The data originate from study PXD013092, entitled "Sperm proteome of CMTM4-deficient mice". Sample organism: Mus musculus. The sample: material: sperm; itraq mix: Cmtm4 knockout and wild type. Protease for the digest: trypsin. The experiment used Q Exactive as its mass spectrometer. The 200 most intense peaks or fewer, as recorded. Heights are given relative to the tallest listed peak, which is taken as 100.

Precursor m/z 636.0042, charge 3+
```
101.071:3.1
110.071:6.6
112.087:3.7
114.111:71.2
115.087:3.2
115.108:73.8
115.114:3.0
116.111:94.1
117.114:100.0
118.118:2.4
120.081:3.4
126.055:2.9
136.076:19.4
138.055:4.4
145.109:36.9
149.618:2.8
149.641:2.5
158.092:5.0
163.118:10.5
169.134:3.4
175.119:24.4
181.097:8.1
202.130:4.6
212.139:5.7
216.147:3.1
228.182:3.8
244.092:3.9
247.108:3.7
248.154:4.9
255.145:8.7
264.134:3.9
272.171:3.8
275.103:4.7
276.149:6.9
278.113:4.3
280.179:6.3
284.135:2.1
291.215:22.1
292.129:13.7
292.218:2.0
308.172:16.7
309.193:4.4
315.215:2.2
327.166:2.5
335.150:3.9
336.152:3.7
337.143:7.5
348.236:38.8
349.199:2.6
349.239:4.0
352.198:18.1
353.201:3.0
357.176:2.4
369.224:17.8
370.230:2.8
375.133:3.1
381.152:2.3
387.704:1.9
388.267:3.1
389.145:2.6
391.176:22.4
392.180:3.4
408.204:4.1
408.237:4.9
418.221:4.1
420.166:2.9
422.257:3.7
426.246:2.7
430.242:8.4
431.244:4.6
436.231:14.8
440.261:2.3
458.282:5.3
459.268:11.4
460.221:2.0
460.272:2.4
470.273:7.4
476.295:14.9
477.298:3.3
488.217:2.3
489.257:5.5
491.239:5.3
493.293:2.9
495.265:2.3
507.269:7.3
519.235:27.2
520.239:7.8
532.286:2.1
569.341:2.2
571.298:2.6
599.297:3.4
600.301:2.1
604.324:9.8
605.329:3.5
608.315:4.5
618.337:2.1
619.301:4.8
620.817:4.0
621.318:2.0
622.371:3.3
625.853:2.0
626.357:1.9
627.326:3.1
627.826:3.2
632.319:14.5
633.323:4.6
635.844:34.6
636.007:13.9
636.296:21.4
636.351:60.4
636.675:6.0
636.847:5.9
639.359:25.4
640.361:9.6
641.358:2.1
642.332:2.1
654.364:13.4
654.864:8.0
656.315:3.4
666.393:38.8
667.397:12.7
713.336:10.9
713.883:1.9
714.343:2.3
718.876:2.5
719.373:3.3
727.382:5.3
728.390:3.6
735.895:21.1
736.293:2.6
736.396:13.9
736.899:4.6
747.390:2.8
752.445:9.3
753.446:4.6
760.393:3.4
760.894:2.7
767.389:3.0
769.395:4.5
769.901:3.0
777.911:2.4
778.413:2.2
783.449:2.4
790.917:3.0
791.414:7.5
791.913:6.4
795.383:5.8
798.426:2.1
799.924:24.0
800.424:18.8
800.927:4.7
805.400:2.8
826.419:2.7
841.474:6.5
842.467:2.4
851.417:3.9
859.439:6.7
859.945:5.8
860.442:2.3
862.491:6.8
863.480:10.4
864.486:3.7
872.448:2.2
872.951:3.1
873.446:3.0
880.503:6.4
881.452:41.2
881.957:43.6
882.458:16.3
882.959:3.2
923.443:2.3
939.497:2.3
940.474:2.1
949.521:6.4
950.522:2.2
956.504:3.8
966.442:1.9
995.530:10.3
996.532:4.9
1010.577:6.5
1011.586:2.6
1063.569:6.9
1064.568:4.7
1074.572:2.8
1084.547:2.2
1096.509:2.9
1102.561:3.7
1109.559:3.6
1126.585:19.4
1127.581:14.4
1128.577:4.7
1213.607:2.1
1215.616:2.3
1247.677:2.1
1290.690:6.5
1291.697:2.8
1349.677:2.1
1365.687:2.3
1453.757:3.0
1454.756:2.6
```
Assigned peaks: 101.071 (Imm-Q), 112.087 (Imm-R-NH3), 114.111 (reporter ion), 115.108 (reporter ion), 115.114 (reporter ion), 116.111 (reporter ion), 117.114 (reporter ion), 118.118 (reporter ion iso1), 136.076 (Imm-Y), 145.109 (intact tag), 158.092 (y1-NH3), 175.119 (y1), 255.145 (y2-NH3), 272.171 (y2), 278.113 (YGG internal), 280.179 (a1), 308.172 (b1), 352.198 (y3-NH3), 353.201 (y3-NH3 iso1), 369.224 (y3), 370.230 (y3 iso1), 408.237 (a2), 418.221 (b2-H2O), 436.231 (b2), 440.261 (y8++), 470.273 (y4), 532.286 (y10-NH3++), 569.341 (y5), 571.298 (a3), 599.297 (b3), 600.301 (b3 iso1), 620.817 (b10++), 621.318 (b10++ iso1), 625.853 (y12++), 626.357 (y12++ iso1), 636.007 (parent+++), 654.364 (y13++), 654.864 (y13++ iso1), 656.315 (b4), 666.393 (y6), 667.397 (y6 iso1), 713.336 (b5), 714.343 (b5 iso1), 718.876 (b12++), 719.373 (b12++ iso1), 727.382 (y14-NH3++), 735.895 (y14++), 736.396 (y14++ iso1), 736.899 (y14++ iso2), 760.393 (b13-H2O++), 760.894 (b13-H2O++ iso1), 769.395 (b13++), 769.901 (b13++ iso1), 790.917 (y15-H2O++), 791.414 (y15-NH3++), 791.913 (y15-NH3++ iso1), 798.426 (a6), 799.924 (y15++), 800.424 (y15++ iso1), 800.927 (y15++ iso2), 826.419 (b6), 862.491 (y8-NH3), 923.443 (b7-NH3), 940.474 (b7), 949.521 (y9-NH3), 950.522 (y9-NH3 iso1), 1063.569 (y10-NH3), 1064.568 (y10-NH3 iso1), 1290.690 (y13-NH3), 1291.697 (y13-NH3 iso1), 1453.757 (y14-NH3), 1454.756 (y14-NH3 iso1)
Proposed peptide: [+144.1021]-YQYGGLNSGRPVTPPR - almost certain
Elemental formula: C82[13C]3H132N25[15N]O24 | Matched intensity: 49% | Cleavages seen: 14 of 15 | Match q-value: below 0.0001 | Protein match: Serine/threonine-protein phosphatase PP1-beta catalytic subunit (Ppp1cb, P62141) | Neutral mass: 1904.991 Da